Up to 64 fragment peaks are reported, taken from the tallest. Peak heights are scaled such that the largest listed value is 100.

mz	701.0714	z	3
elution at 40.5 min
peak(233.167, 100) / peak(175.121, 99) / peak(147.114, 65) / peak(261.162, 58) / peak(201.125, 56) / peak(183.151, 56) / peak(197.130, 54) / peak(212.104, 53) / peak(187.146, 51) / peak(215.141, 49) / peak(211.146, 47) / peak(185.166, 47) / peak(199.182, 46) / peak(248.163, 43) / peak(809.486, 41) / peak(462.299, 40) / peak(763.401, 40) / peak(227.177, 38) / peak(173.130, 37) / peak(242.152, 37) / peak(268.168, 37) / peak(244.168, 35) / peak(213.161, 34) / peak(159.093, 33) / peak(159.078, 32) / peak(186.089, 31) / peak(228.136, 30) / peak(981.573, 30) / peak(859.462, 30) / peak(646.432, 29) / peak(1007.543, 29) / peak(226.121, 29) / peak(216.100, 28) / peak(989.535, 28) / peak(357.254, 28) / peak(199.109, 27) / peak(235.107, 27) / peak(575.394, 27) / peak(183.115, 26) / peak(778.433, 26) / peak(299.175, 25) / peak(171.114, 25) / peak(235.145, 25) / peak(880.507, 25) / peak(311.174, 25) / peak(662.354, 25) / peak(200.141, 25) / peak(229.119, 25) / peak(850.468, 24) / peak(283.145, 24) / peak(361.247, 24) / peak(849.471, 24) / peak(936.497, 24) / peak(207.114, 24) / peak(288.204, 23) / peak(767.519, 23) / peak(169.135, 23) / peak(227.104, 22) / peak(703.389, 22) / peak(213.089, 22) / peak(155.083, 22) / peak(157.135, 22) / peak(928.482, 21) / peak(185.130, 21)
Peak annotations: 147.11 -> y1, 159.08 -> b2, 212.10 -> b3-H2O, 216.10 -> int. SAG, 242.15 -> int. AGL, 248.16 -> y2, 361.25 -> y3, 462.30 -> y4, 646.43 -> y6, 778.43 -> b9, 809.49 -> y7, 849.47 -> b10, 850.47 -> b10+i, 880.51 -> y8, 936.50 -> b11, 981.57 -> y9, 989.54 -> b12-H2O, 1007.54 -> b12
Putative peptide: ASAGLLGAHASAITAYALTLTK
Reliability: 99%
Modifications: none
Monoisotopic mass: 2100.1579 Da
Share of listed intensity explained: 27%
Bonds covered: 13 of 21
Measured neutral mass: 2100.192 Da
Order not fixed by the main ion series: A1-S2, A3-H9, A17-L18

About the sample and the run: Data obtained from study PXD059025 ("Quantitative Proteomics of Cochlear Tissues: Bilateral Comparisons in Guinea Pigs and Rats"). The study covers Rattus norvegicus and Cavia porcellus. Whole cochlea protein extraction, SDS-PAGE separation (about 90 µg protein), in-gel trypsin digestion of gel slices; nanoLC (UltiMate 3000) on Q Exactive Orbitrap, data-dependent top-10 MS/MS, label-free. Protease: trypsin. MS2 spectra: HCD, acquired on Q Exactive.